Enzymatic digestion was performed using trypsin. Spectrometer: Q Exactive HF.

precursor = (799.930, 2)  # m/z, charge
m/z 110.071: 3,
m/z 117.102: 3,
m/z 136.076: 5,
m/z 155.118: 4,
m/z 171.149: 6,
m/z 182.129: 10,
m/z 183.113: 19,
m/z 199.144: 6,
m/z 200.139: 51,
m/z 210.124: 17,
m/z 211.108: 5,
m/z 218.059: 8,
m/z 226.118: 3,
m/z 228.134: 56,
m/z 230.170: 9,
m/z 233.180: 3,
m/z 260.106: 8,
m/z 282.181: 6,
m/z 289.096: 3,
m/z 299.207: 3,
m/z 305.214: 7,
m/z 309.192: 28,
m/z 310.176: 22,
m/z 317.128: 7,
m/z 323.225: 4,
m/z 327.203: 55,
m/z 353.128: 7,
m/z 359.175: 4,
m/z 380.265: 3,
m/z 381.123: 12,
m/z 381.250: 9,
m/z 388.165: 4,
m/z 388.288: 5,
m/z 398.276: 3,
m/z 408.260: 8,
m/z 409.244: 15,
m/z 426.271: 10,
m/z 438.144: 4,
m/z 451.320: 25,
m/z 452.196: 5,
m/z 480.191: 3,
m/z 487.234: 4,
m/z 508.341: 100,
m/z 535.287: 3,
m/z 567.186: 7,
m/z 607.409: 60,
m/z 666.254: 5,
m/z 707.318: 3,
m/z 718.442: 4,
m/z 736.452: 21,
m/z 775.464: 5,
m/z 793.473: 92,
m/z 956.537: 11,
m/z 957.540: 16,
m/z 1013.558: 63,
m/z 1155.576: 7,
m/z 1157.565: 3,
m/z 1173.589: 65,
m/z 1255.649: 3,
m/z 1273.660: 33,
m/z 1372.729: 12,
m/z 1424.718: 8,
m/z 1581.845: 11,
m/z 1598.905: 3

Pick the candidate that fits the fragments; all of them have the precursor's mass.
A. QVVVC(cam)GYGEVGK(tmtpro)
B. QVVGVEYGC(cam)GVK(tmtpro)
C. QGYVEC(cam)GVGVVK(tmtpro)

Which one? A, QVVVC(cam)GYGEVGK(tmtpro). Series b and y, matched ions: 11 for A, 4 for B and 1 for C.

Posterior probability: 0.99
Peak labels: 136.08 immonium Y; 171.15 VV-CO internal; 199.14 VV internal; 200.14 a2; 210.12 b2-H2O; 211.11 b2-NH3; 218.06 C(cam)G internal; 228.13 b2; 260.11 VC(cam) internal; 299.21 a3; 305.21 tag ion; 309.19 b3-H2O; 310.18 b3-NH3; 317.13 VC(cam)G internal; 327.20 b3; 359.18 VVC(cam) internal; 381.12 C(cam)GY internal; 398.28 a4; 408.26 b4-H2O; 409.24 b4-NH3; 426.27 b4; 438.14 C(cam)GYG internal; 451.32 y1; 480.19 VC(cam)GY internal; 508.34 y2; 607.41 y3; 718.44 y4-H2O; 736.45 y4; 775.46 y5-H2O; 793.47 y5; 956.54 y6; 1013.56 y7; 1155.58 y8-H2O; 1173.59 y8